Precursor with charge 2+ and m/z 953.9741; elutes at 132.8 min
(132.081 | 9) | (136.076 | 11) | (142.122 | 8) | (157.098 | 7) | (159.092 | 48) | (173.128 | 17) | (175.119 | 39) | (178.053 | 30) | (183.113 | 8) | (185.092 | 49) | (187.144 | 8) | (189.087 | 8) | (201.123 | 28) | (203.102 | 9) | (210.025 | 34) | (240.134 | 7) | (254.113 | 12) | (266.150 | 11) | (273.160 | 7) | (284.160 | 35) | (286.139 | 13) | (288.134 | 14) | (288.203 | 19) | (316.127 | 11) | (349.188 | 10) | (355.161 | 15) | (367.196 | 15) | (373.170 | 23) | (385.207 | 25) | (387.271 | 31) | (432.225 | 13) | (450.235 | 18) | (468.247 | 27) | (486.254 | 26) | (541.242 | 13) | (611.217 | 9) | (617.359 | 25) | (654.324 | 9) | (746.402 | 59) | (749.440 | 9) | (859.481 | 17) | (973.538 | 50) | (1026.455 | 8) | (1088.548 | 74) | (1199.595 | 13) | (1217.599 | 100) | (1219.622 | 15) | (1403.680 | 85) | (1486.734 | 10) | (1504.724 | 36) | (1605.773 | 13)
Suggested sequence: LSTTTWEDNIETEVLR
Confidence in the match: very strong
Modified residues: none | Mass error: +0.9 ppm | Explained intensity: 71% | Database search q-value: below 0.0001 | Organism: Leishmania tarentolae | Precursor neutral mass: 1905.934 Da
Fragment matches: Imm-W at 159.092, a2+ at 173.128, y1+ at 175.119, b2-H2O+ at 183.113, int. TT-H2O at 185.092, int. ST at 189.087, b2+ at 201.123, int. TT at 203.102, b3-H2O+ at 284.160, int. TW at 288.134, y2+ at 288.203, int. WE at 316.127, b4-H2O+ at 385.207, y3+ at 387.271, b5-H2O+ at 486.254, y5+ at 617.359, y6+ at 746.402, y7+ at 859.481, y8+ at 973.538, y9+ at 1088.548, y10-H2O+ at 1199.595, y10+ at 1217.599, y11+ at 1403.680, y12+ at 1504.724, y13+ at 1605.773

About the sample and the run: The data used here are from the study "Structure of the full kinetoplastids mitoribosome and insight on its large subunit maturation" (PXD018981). Species listed for the study: Leishmania tarentolae and Trypanosoma cruzi cruzi. Protease: trypsin. Spectra were acquired by HCD fragmentation; the instrument was Q Exactive.